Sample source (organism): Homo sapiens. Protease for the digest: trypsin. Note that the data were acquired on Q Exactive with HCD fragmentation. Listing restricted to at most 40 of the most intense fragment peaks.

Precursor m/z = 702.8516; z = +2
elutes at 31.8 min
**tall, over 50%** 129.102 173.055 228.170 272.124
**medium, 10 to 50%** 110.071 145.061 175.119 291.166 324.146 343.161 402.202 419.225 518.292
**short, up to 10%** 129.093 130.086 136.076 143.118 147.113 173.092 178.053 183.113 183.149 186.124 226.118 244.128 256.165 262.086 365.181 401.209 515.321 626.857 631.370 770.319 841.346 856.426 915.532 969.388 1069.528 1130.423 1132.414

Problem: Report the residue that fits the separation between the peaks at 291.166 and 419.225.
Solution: That is a gap of 128.059, so it matches glutamine (Q) (residue mass 128.059).

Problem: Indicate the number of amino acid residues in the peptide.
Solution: 13 residues in total.

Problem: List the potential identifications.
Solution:
1. [Carbamyl]-EVATNSELVQSGK (90%)

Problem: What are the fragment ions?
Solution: 147.113 y1; 291.166 y3; 419.225 y4; 518.292 y5; 631.370 y6; 173.055 b1; 272.124 b2; 343.161 b3; 129.102 y1-H2O; 130.086 y1-NH3; 186.124 y2-H2O; 401.209 y4-H2O; 402.202 y4-NH3; 145.061 a1; 244.128 a2; 173.092 internal AT

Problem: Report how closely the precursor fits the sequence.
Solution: The calculated m/z equals 702.8519; accordingly, the error equals -0.4 ppm.